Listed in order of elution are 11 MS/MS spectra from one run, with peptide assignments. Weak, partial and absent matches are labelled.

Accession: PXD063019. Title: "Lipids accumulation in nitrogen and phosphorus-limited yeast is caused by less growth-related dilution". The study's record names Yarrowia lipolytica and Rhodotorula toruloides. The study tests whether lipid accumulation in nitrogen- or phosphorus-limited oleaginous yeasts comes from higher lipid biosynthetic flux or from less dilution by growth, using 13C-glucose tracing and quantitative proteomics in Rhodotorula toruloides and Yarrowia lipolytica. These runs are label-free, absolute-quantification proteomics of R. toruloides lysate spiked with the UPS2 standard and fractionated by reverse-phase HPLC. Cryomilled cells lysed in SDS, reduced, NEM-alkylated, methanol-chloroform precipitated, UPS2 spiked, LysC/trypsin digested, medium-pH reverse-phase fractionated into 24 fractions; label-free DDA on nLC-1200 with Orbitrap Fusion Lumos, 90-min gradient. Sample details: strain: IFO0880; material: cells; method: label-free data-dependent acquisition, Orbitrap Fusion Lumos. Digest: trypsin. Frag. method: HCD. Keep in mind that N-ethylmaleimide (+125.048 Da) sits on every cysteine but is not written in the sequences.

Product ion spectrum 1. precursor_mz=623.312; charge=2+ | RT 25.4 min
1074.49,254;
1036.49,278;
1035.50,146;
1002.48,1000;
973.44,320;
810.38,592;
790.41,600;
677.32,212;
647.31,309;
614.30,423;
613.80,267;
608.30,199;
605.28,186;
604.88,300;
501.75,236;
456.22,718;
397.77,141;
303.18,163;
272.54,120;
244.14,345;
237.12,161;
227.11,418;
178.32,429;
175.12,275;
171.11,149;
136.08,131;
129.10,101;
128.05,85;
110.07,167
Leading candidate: SRPDLGPSSSSR, fairly high, 85%
Explained intensity: 50% | Backbone bonds with an ion: 4 of 11 | Precursor neutral mass: 1244.609 Da | Cleavage: one end was not made by the enzyme
Annotation:
- int LG, 171.11
- y1, 175.12
- b2-NH3, 227.11
- b2, 244.14
- b4, 456.22
- y10²⁺, 501.75
- parent-H2O²⁺, 614.30
- y7, 677.32
- y8, 790.41
- y10, 1002.48

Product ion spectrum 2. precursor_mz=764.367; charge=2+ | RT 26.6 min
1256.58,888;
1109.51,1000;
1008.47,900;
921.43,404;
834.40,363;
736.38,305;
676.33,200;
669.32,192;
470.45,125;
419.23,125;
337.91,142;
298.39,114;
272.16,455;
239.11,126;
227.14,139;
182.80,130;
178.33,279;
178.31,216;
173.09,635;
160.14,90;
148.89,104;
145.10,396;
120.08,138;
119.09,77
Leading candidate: TAVFTSSASSQQGEK, high, 99%
Explained intensity: 76% | Backbone bonds with an ion: 7 of 14 | Precursor neutral mass: 1526.719 Da | Cleavage: one end was not made by the enzyme
Annotation:
- imm(F), 120.08
- a2, 145.10
- b2, 173.09
- b3, 272.16
- b4, 419.23
- y13-H2O²⁺, 669.32
- y6, 676.33
- y8, 834.40
- y9, 921.43
- y10, 1008.47
- y11, 1109.51
- y12, 1256.58

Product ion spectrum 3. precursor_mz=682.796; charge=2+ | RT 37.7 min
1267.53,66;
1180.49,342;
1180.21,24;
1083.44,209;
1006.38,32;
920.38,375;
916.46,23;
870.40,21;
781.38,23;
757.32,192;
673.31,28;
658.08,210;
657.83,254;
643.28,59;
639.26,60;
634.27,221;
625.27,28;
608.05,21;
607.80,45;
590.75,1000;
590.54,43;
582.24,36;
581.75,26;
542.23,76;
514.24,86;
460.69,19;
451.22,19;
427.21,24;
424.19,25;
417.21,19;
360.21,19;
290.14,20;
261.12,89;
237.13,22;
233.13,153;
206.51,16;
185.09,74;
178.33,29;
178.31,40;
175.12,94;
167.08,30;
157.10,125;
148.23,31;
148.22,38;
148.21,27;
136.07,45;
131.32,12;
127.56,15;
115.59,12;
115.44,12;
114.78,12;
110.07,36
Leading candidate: PSPYYNESHDR, high, 99%
Explained intensity: 76% | Backbone bonds with an ion: 10 of 10 | Precursor neutral mass: 1363.577 Da | Cleavage: one end was not made by the enzyme
Annotation:
- imm(H), 110.07
- imm(Y), 136.07
- a2, 157.10
- b2-H2O, 167.08
- y1, 175.12
- b2, 185.09
- int PY-CO, 233.13
- int PY, 261.12
- y2, 290.14
- int PYY, 424.19
- y3, 427.21
- y7²⁺, 460.69
- y4, 514.24
- y8²⁺, 542.23
- y9-H2O²⁺, 581.75
- y9-NH3²⁺, 582.24
- y9²⁺, 590.75
- y5-H2O, 625.27
- y10²⁺, 634.27
- y5, 643.28
- y6, 757.32
- y7, 920.38
- y8, 1083.44
- y9, 1180.49
- y10, 1267.53

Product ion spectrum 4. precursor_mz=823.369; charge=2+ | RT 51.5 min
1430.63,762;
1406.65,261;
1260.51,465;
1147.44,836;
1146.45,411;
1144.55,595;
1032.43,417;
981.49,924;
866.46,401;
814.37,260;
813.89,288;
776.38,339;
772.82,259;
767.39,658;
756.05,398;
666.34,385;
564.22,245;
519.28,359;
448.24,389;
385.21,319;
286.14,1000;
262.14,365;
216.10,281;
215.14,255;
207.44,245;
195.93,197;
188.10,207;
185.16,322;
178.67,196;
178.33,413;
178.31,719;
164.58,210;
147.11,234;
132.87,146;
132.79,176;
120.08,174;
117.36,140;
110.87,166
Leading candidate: TNN(deam)GNYDVTFASVDK, medium, 80%; or TNNGN(deam)YDVTFASVDK, very low, 5%
Precursor neutral mass: 1644.723 Da
Annotation under the best match:
- imm(F), 120.08
- y1, 147.11
- a2, 188.10
- b2, 216.10
- y2, 262.14
- y4, 448.24
- y5, 519.28
- y6, 666.34
- y7, 767.39
- parent-H2O²⁺, 814.37
- y8, 866.46
- y9, 981.49
- y10, 1144.55
- y13, 1430.63

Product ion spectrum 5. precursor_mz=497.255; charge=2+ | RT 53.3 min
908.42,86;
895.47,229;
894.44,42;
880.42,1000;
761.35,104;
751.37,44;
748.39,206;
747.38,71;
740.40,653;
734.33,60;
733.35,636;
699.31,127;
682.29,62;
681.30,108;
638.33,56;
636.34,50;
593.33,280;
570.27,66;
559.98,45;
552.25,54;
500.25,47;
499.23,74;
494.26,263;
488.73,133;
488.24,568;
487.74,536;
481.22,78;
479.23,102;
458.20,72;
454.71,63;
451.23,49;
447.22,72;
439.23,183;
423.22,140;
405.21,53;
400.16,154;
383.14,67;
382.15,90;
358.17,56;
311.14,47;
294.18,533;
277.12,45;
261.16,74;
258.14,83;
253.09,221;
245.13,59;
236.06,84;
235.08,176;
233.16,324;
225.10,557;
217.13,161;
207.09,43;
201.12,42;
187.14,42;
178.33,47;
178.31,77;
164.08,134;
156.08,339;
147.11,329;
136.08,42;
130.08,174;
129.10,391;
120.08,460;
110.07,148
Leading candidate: IFD(-h2o)AAAFEK, fairly high, 90%
Explained intensity: 36% | Backbone bonds with an ion: 6 of 8 | Precursor neutral mass: 992.495 Da
Annotation:
- imm(F), 120.08
- y1-H2O, 129.10
- y1-NH3, 130.08
- y1, 147.11
- a2, 233.16
- y2-H2O, 258.14
- b2, 261.16
- int D(-h2o)AAA, 311.14
- b3, 358.17
- y3-H2O, 405.21
- y3, 423.22
- y4, 494.26
- b5, 500.25
- y6, 636.34
- y7, 733.35
- y8, 880.42

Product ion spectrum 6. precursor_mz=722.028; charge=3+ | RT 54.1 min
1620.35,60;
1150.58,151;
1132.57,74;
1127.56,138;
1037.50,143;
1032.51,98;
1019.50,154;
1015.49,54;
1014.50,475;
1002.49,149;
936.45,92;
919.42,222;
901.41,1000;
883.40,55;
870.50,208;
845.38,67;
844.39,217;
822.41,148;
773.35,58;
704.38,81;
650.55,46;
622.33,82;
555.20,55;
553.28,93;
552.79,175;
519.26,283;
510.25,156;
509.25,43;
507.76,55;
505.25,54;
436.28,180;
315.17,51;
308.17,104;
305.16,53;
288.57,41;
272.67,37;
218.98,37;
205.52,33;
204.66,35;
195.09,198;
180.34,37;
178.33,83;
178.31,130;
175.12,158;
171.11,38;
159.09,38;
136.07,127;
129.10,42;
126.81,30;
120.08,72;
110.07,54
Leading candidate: GHLSNLAENTLIGATNDQT(-h2o)GR, very low, 30%; or GHLSNLAENTLIGAT(-h2o)NDQTGR, very low, 30%; or GHLSNLAENTLIGATND(-h2o)QTGR, very low, 25%
These differ only in where the modification sits.
Precursor neutral mass: 2163.062 Da
Annotation under the best match:
- imm(H), 110.07
- int IG, 171.11
- y1, 175.12
- b2, 195.09
- b3, 308.17
- int LSN, 315.17
- y10²⁺, 507.76
- b5, 509.25
- b10-H2O²⁺, 510.25
- b10²⁺, 519.26
- b6, 622.33
- y7, 773.35
- b8, 822.41
- y8, 844.39
- y9-H2O, 883.40
- y9, 901.41
- b9-NH3, 919.42
- b9, 936.45
- y10, 1014.50
- b10-H2O, 1019.50
- b10, 1037.50
- y11, 1127.56
- b11-H2O, 1132.57
- b11, 1150.58

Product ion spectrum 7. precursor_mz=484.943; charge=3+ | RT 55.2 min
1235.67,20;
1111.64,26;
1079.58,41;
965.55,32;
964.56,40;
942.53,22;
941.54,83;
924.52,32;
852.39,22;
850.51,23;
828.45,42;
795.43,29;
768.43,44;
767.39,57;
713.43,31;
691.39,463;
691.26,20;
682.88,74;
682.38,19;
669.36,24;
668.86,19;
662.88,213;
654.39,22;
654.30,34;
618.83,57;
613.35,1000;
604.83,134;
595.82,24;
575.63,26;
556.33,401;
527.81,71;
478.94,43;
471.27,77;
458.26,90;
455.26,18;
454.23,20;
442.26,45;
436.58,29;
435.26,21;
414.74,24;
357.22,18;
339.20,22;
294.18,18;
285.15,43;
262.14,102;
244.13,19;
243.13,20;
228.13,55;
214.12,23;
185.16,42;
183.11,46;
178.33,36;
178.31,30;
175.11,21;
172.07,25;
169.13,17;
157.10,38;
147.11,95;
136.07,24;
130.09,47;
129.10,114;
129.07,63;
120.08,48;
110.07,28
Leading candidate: AGVNGLLDRVPVDK, high, 99%
Explained intensity: 78% | Backbone bonds with an ion: 11 of 13 | Precursor neutral mass: 1451.807 Da | Cleavage: one end was not made by the enzyme
Annotation:
- b2, 129.07
- y1-H2O, 129.10
- y1-NH3, 130.09
- y1, 147.11
- int GV, 157.10
- int NG, 172.07
- int VN, 214.12
- b3, 228.13
- y2-H2O, 244.13
- y2, 262.14
- int NGL, 285.15
- y6²⁺, 357.22
- y7²⁺, 414.74
- y12³⁺, 442.26
- y4, 458.26
- y8²⁺, 471.27
- parent-H2O³⁺, 478.94
- y9²⁺, 527.81
- y10²⁺, 556.33
- y11-NH3²⁺, 604.83
- y11²⁺, 613.35
- y12²⁺, 662.88
- y13-H2O²⁺, 682.38
- y13-NH3²⁺, 682.88
- y13²⁺, 691.39
- y6, 713.43
- y7, 828.45
- y8-NH3, 924.52
- y8, 941.54
- y10, 1111.64

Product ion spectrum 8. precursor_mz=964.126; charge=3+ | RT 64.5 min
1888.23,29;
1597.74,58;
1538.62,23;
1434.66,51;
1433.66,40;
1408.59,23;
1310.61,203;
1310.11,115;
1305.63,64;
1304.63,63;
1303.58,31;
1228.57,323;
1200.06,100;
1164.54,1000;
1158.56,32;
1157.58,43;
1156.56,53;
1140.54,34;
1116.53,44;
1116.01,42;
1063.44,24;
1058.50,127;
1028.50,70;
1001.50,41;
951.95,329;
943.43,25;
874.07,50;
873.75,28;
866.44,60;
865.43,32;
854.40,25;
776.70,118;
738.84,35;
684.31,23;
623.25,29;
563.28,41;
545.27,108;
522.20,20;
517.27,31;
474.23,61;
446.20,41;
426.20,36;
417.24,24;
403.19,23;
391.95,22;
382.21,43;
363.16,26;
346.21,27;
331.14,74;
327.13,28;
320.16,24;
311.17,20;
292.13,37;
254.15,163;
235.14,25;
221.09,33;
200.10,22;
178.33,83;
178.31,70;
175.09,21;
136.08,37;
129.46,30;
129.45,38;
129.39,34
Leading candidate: ATVYGAPDNVPISESSPLRPESCYGR, fairly high, 90%
Explained intensity: 64% | Backbone bonds with an ion: 10 of 25 | Precursor neutral mass: 2889.356 Da | Cleavage: one end was not made by the enzyme
Annotation:
- imm(Y), 136.08
- int YG, 221.09
- b3-H2O, 254.15
- int YGA, 292.13
- int NVP, 311.17
- int VYG, 320.16
- int PDN, 327.13
- int PDNV, 426.20
- b5-H2O, 474.23
- b6-H2O, 545.27
- b6, 563.28
- y4, 623.25
- y12²⁺, 738.84
- y16-NH3²⁺, 943.43
- y16²⁺, 951.95
- y17²⁺, 1001.50
- y18²⁺, 1058.50
- y19²⁺, 1116.01
- y20²⁺, 1164.54
- y21²⁺, 1200.06
- y22²⁺, 1228.57
- y23²⁺, 1310.11
- y23²⁺+i, 1310.61

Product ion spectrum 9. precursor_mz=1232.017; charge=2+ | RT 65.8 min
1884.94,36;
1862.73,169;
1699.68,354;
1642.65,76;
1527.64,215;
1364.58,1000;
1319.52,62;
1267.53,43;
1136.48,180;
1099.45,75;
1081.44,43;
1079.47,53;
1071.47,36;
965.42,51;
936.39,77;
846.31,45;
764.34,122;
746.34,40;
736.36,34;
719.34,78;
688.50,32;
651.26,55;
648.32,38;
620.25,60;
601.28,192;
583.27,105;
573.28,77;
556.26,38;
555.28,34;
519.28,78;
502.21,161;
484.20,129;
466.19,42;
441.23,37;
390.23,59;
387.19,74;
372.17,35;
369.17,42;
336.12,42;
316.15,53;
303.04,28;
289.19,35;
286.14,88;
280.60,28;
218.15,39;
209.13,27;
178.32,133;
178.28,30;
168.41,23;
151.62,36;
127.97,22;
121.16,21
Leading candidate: DGLTDVYGDYPM(ox)GNCAEETAAK selected as M+2, fairly high, 95%
Explained intensity: 34% | Backbone bonds with an ion: 12 of 21 | Precursor neutral mass: 2462.019 Da (M+2 peak)
Annotation:
- y2, 218.15
- b3, 286.14
- y3, 289.19
- int TDV, 316.15
- int YGD, 336.12
- b4-H2O, 369.17
- b4, 387.19
- y4, 390.23
- b5-H2O, 484.20
- b5, 502.21
- y5, 519.28
- a6, 573.28
- b6-H2O, 583.27
- b6, 601.28
- y6, 648.32
- b7-H2O, 746.34
- b7, 764.34
- b9, 936.39
- b10-H2O, 1081.44
- b10, 1099.45

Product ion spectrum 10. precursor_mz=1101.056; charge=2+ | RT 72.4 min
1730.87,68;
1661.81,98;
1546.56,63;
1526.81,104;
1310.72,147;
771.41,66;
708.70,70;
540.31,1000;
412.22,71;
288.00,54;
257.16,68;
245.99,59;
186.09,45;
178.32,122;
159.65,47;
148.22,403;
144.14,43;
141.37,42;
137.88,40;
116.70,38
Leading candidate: ANVDAGFTDPLSSSSLVPPAQK, low, 60%
Precursor neutral mass: 2200.097 Da
Annotation:
- b2, 186.09
- a3, 257.16
- y5, 540.31
- y13, 1310.72
- y15, 1526.81
- b17, 1661.81
- y17, 1730.87

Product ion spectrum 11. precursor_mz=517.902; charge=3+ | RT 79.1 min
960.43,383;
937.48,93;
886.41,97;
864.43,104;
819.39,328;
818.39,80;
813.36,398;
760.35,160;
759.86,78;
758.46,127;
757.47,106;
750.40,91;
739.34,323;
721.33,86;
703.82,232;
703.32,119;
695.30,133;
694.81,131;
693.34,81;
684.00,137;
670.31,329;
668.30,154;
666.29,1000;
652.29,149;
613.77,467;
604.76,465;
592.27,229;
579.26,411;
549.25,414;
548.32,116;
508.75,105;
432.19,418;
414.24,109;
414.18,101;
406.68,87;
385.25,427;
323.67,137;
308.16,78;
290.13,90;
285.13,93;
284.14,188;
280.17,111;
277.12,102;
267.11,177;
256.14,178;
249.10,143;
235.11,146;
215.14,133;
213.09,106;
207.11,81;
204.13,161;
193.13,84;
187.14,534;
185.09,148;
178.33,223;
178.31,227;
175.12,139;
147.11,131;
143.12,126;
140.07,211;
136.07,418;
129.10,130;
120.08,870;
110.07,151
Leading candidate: (pyro)-ETLEHFFSFCGK, medium, 70%
Precursor neutral mass: 1550.684 Da
Annotation:
- imm(H), 110.07
- imm(F), 120.08
- y1-H2O, 129.10
- y1, 147.11
- a2, 185.09
- int TL-CO, 187.14
- y2, 204.13
- int FS-CO, 207.11
- b2, 213.09
- int TL, 215.14
- int FS, 235.11
- int EH-H2O, 249.10
- int EH, 267.11
- int HF, 285.13
- y4²⁺, 290.13
- b3-H2O, 308.16
- y3-H2O, 414.18
- y3, 432.19
- y8²⁺, 549.25
- y4, 579.26
- b5, 592.27
- y9-H2O²⁺, 604.76
- y9²⁺, 613.77
- y5, 666.29
- y10²⁺, 670.31
- b6-H2O, 721.33
- b6, 739.34
- y6, 813.36
- b7, 886.41
- y7, 960.43